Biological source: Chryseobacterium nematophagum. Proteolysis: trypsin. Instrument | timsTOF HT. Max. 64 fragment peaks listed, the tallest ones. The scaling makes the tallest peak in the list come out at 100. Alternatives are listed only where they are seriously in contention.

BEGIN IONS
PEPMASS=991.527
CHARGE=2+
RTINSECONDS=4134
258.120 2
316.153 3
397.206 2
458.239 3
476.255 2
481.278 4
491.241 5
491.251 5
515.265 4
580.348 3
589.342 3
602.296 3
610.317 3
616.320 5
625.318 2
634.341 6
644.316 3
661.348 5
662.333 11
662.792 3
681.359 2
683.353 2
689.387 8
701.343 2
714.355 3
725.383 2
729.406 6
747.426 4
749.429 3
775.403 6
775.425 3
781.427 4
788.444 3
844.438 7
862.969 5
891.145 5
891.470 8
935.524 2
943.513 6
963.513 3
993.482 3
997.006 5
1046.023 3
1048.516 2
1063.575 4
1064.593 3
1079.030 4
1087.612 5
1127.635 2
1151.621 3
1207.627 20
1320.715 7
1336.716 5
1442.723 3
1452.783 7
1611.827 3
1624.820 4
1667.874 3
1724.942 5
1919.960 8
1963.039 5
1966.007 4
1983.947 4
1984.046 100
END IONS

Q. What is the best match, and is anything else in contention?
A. AWLSGFLGSAGFVVVTQDK
Reliability: very strong, 99%
Other contenders: -

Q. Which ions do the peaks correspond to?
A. b2 = 258.120 | b4 = 458.239 | y4 = 491.241 | b5 = 515.265 | b6-H2O = 644.316 | b6 = 662.333 | y6 = 689.387 | y14-H2O 2+ = 725.383 | b7 = 775.403 | y7 = 788.444 | y17 2+ = 862.969 | y8 = 935.524 | y10 = 1063.575 | y12 = 1207.627 | y13 = 1320.715 | y16 = 1611.827 | y17 = 1724.942

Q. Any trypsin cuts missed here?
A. None present.